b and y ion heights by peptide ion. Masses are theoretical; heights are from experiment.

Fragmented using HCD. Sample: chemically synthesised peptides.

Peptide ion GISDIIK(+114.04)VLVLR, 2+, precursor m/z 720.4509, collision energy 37
```text
1. 171.113;310 b2
2. 175.119;210 y1
3. 258.145;70 b3
4. 288.203;200 y2
5. 373.172;370 b4
6. 387.271;310 y3
7. 421.285;40 y6^2
8. 477.827;110 y7^2
9. 486.256;160 b5
10. 500.355;370 y4
11. 534.369;30 y8^2
12. 599.424;609 y5
13. 841.562;999 y6
14. 940.546;10 b8
15. 954.646;979 y7
16. 1067.730;240 y8
17. 1182.757;190 y9
18. 1269.789;370 y10
```

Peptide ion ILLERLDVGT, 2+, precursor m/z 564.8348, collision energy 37
```text
1. 120.066;140 y1
2. 177.087;70 y2
3. 227.175;240 b2
4. 625.403;40 b5
5. 660.367;80 y6
6. 789.410;210 y7
7. 853.514;440 b7
8. 902.494;999 y8
9. 952.583;60 b8
10. 1009.604;70 b9
11. 1015.578;310 y9
```

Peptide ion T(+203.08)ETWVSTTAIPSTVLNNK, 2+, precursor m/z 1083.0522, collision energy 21
```text
1. 488.283;50 y4
2. 815.944;110 y15^2
3. 866.467;130 y16^2
4. 872.484;999 y8
5. 985.568;180 y9
6. 1056.605;100 y10
7. 1157.652;190 y11
8. 1258.700;140 y12
9. 1345.732;210 y13
```